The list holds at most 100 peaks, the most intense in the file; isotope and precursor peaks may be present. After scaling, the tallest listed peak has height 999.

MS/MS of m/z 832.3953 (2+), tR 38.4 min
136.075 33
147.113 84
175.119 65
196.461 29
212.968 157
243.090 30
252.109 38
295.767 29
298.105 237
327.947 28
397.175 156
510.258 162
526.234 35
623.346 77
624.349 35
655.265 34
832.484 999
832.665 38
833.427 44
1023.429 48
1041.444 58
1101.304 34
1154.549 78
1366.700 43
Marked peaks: 147.113 -> y_1; 298.105 -> y_2; 397.175 -> y_3; 510.258 -> y_4; 623.346 -> y_5; 526.234 -> b_5; 655.265 -> b_6; 1041.444 -> b_10; 1154.549 -> b_11; 1366.700 -> b_13; 1023.429 -> b_10-H2O; 624.349 -> y_5 iso1
Best candidate: SEHATEGETVILVC[Trioxidation]K
Estimated confidence: 0.85
Next best: none
Modified residues: trioxidation on C14
Molecular formula: C68H114N18O28S
Error: -0.6 ppm
Bond coverage: 7 of 14
Taxon: Bos taurus
Precursor neutral mass: 1662.776 Da
Residues whose order the peaks leave open: S1-T5, G7-V10

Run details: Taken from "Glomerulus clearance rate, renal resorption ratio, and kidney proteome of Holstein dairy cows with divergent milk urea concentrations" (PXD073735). In terms of species, the sample is from Bos taurus. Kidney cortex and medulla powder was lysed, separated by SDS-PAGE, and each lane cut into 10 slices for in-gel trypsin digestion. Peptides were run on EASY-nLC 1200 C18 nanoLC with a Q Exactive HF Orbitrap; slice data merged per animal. Conditions of this sample: strain: German Holstein; material: kidney cortex and medulla; medium: total mixed ration, 15% crude protein. Cleavage enzyme: trypsin. Recorded on Q Exactive HF.